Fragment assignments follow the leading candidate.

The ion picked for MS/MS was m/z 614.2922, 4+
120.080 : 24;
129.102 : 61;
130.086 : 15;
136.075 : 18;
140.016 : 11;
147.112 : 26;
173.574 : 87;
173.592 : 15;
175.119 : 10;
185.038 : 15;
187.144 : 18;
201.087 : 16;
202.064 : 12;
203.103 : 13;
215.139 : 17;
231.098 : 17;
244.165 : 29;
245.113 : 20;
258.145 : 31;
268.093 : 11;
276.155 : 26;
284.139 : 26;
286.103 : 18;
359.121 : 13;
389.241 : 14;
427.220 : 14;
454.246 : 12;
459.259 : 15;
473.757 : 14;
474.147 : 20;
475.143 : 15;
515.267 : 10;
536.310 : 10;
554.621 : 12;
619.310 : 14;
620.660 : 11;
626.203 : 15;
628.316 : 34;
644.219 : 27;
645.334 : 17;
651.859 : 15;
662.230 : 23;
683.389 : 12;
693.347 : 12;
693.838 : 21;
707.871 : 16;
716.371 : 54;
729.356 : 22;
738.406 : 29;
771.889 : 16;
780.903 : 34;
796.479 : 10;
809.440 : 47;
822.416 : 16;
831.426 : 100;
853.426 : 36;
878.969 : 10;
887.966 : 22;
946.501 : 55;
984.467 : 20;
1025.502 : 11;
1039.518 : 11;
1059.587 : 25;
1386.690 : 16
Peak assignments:
- imm. F, 120.080
- y1-H2O, 129.102
- y1-NH3, 130.086
- y1, 147.112
- int(TL-CO), 187.144
- int(TT), 203.103
- int(TL), 215.139
- int(TE), 231.098
- y2-H2O, 258.145
- y2, 276.155
- b3-H2O, 359.121
- y3, 389.241
- y8(2+), 473.757
- b4-H2O, 474.147
- y4, 536.310
- y14(3+), 554.621
- y11(2+), 651.859
- b6-H2O, 662.230
- y18(3+), 693.347
- y12-NH3(2+), 707.871
- y12(2+), 716.371
- y6, 738.406
- y13-H2O(2+), 771.889
- y13(2+), 780.903
- y7, 809.440
- y14-H2O(2+), 822.416
- y14(2+), 831.426
- y15-H2O(2+), 878.969
- y15(2+), 887.966
- y8, 946.501
- y18(2+), 1039.518
- y9, 1059.587
Proposed peptide: QC(mmts)VDSTLTEEDKIHATTFIEK, probability 0.99
Mods: methylthio (MMTS) blocking on C2
Formula: C104H168N26O38S2
Calculated monoisotopic mass: 2453.1454 Da
Mass error: -2.3 ppm
Bond coverage: 14 of 20
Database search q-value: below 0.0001

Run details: Taxon: Mus musculus. Lacrimal glands lysed in 8 M urea buffer, sonicated; 200 µg protein digested with trypsin/Lys-C on S-Trap; nanoLC (C18, 120 min gradient) on Orbitrap Fusion, DDA top-20 HCD, label-free quantitation. Experimental condition: material: lacrimal gland; strain: BALB/c; health: healthy control; time: 38 weeks of age; extract: urea lysate, S-Trap tryptic digest. The peptides come from proteins digested with trypsin. Instrument: Orbitrap Fusion ETD; fragmentation: HCD.